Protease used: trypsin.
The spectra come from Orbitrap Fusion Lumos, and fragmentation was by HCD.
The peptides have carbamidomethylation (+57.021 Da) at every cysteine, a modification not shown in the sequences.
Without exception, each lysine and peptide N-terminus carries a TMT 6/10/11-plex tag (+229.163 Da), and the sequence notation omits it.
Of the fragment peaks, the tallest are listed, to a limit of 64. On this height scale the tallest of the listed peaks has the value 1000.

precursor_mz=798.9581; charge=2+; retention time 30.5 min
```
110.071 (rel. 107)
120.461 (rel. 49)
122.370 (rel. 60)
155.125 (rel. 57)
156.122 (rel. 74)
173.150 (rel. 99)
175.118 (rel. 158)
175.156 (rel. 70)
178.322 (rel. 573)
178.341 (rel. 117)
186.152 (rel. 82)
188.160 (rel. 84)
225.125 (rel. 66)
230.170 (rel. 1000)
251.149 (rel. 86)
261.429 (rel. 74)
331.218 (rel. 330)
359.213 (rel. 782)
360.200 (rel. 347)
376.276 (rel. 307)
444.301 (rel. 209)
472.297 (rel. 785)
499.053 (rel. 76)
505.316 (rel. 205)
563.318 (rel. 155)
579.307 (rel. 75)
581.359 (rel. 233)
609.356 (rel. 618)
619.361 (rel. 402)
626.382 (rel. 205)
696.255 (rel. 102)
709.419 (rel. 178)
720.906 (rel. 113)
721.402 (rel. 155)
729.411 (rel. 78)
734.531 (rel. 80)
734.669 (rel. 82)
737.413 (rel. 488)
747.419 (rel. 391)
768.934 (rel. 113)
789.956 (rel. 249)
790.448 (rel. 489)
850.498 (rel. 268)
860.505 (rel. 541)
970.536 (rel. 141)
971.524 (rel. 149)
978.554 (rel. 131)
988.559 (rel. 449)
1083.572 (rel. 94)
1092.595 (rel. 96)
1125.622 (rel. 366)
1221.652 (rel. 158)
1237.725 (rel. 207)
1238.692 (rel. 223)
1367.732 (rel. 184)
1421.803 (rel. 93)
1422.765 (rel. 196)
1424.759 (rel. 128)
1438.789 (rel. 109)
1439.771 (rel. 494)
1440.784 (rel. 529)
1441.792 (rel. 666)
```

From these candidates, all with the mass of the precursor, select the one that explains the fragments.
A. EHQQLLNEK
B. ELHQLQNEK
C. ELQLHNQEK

B, namely ELHQLQNEK. The b and y ion matches total 8 for A, 16 for B and 11 for C.

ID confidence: confident
Explained peaks:
| m/z | ion |
|---|---|
| 110.071 | imm(H) |
| 230.170 | intact tag |
| 251.149 | internal LH |
| 331.218 | a1 |
| 359.213 | b1 |
| 376.276 | y1 |
| 444.301 | a2 |
| 472.297 | b2 |
| 505.316 | y2 |
| 563.318 | y7^2+ |
| 581.359 | a3 |
| 609.356 | b3 |
| 619.361 | y3 |
| 709.419 | a4 |
| 729.411 | y4-18 |
| 737.413 | b4 |
| 747.419 | y4 |
| 789.956 | precursor-18^2+ |
| 790.448 | precursor-17^2+ |
| 850.498 | b5 |
| 860.505 | y5 |
| 978.554 | b6 |
| 988.559 | y6 |
| 1092.595 | b7 |
| 1125.622 | y7 |
| 1221.652 | b8 |